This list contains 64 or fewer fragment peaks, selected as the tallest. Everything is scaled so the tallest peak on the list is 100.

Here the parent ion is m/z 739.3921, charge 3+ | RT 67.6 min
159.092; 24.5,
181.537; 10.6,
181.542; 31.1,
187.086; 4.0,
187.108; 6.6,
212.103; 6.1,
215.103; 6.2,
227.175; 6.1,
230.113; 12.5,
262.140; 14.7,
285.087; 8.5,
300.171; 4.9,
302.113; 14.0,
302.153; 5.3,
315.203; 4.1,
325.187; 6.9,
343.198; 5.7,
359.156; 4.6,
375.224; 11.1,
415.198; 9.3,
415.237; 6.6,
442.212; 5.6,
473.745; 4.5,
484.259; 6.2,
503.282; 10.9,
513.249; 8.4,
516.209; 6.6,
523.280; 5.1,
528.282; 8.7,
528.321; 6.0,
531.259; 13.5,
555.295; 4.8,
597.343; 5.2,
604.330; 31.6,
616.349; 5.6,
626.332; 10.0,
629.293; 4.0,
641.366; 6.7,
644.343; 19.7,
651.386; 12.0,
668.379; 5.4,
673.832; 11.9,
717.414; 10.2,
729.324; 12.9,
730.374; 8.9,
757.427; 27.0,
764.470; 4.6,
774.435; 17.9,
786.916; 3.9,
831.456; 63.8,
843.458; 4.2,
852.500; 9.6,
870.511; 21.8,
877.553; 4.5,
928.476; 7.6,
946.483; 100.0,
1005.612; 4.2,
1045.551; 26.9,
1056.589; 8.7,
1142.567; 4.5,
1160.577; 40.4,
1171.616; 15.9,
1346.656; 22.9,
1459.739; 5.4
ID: AASLGMILLWDVDGGLTQIDK
Probability: 99%
Modifications: none
Share of listed intensity explained: 83%
Backbone bonds with an ion: 16 of 20
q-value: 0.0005
Source protein: 26S proteasome non-ATPase regulatory subunit 2 (PSMD2, Q13200)
Location: 411-431
Species: Homo sapiens
Measured neutral mass: 2215.154 Da
Fragment ions: 262.140 y2 +DK; 375.224 y3 +I; 503.282 y4 +Q; 604.330 y5 +T; 717.414 y6 +L; 774.435 y7 +G; 831.456 y8 +G; 946.483 y9 +D; 473.745 y9^2+; 1045.551 y10 +V; 523.280 y10^2+; 1160.577 y11 +D; 1346.656 y12 +W; 673.832 y12^2+; 1459.739 y13 +L; 730.374 y13^2+; 786.916 y14^2+ +L; 843.458 y15^2+ +I; 230.113 b3 +AAS; 343.198 b4 +L; 531.259 b6 +GM; 644.343 b7 +I; 757.427 b8 +L; 870.511 b9 +L; 1056.589 b10 +W; 1171.616 b11 +D; 928.476 y9-H2O; 1142.567 y11-H2O; 212.103 b3-H2O; 325.187 b4-H2O; 513.249 b6-H2O; 626.332 b7-H2O; 852.500 b9-H2O; 315.203 a4; 616.349 a7; 187.108 DV-CO internal; 215.103 DV internal; 227.175 IL internal; 300.171 LW internal; 302.113 WD internal; 302.153 LGM internal; 415.198 LWD internal; 415.237 LGMI internal; 516.209 WDVD internal; 528.282 LLWD internal; 159.092 W immonium

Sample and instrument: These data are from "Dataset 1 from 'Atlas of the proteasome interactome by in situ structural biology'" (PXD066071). The sample material stems from Homo sapiens. Experimental condition: treatment: in situ SDA crosslinking with UV; fraction: SEC fraction 6. Enzyme: trypsin. Instrument | Orbitrap Eclipse.